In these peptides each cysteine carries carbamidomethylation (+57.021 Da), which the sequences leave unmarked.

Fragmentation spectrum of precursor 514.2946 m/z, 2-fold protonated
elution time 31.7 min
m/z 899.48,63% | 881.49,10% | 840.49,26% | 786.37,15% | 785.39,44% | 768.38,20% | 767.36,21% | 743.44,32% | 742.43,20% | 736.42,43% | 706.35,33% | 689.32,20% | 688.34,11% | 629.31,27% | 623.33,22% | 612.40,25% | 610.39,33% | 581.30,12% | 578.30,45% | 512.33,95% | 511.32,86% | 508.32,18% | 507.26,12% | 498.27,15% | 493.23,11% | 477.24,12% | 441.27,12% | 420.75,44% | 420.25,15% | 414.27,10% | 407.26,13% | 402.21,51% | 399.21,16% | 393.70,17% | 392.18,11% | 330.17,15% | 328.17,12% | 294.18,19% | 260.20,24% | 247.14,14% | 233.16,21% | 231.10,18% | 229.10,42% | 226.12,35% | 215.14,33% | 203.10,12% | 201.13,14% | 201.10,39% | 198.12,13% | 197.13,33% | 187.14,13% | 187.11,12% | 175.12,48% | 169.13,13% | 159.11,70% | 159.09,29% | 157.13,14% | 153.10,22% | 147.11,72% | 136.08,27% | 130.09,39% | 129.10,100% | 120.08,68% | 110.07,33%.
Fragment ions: 147.11 y1 +K, 260.20 y2 +L, 407.26 y3 +F, 623.33 y5 +DT, 736.42 y6 +L, 899.48 y7 +Y, 768.38 b6, 881.49 b7 +L, 129.10 y1-H2O, 130.09 y1-NH3, 477.24 LDTF internal, 493.23 YLDT internal, 120.08 immonium F, 136.08 immonium Y
First choice: KYLDTFLK - confident
Modifications: none; Chemical formula: C50H78N10O13; Precursor error: -0.3 ppm; Intensity explained: 28%; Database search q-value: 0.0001; Protein: Thiopurine S-methyltransferase (TPMT, Q17QQ2); Position in protein: 51-58; Observed mass: 1026.575 Da; Order not shown by the fragments: D4-T5

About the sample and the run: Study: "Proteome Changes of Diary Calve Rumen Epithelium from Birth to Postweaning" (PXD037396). Source organism: Bos taurus. Recorded for this sample: strain: Holstein; material: rumen epithelium. Protein digestion was performed with trypsin. Instrument = Q Exactive HF; fragmentation = HCD.